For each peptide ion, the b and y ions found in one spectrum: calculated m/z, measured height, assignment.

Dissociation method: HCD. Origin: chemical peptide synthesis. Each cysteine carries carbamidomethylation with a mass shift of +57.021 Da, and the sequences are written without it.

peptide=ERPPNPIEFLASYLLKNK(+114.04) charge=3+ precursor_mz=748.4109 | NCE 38
261.156 270 y1
286.151 80 b2
297.653 70 b5(2+)
346.180 380 b6(2+)
402.722 200 b7(2+)
467.243 380 b8(2+)
503.294 589 y3
540.777 360 b9(2+)
594.299 999 b5
597.319 90 b10(2+)
616.378 529 y4
632.838 40 b11(2+)
676.354 30 b12(2+)
720.398 30 y11(2+)
729.462 300 y5
804.436 240 b7
892.525 190 y6
933.479 919 b8
979.557 440 y7
1050.594 440 y8
1080.547 569 b9
1163.678 70 y9
1193.631 70 b10
1264.668 50 b11
1310.747 60 y10
1351.700 60 b12
1439.789 60 y11
1514.764 30 b13

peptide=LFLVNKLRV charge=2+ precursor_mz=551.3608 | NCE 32
118.086 30 y1
261.160 809 b2
274.187 50 y2
315.208 70 y5(2+)
364.742 110 y6(2+)
374.244 240 b3
387.271 110 y3
421.285 460 y7(2+)
473.312 10 b4
492.821 70 b8(2+)
494.819 440 y8(2+)
515.366 130 y4
629.409 809 y5
728.478 869 y6
828.534 20 b7
841.562 999 y7
988.630 180 y8

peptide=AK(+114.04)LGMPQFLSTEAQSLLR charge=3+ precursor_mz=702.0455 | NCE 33
175.119 160 y1
288.203 120 y2
314.182 90 b2
356.694 20 b6(2+)
401.287 60 y3
420.723 90 b7(2+)
427.266 80 b3
459.256 20 y8(2+)
484.288 40 b4
488.319 190 y4
494.258 100 b8(2+)
550.800 30 b9(2+)
615.328 519 b5
616.378 220 y5
687.415 569 y6
712.381 70 b6
745.404 50 y13(2+)
816.457 380 y7
840.440 450 b7
917.505 380 y8
987.508 320 b8
1004.537 999 y9
1100.592 80 b9
1117.621 280 y10
1264.690 150 y11

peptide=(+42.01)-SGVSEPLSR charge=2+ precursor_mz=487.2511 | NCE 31
175.119 270 y1
187.071 20 b2
236.648 40 y4(2+)
262.151 30 y2
286.140 150 b3
373.172 40 b4
472.288 509 y4
601.330 130 y5
688.362 999 y6
787.431 20 y7
844.452 20 y8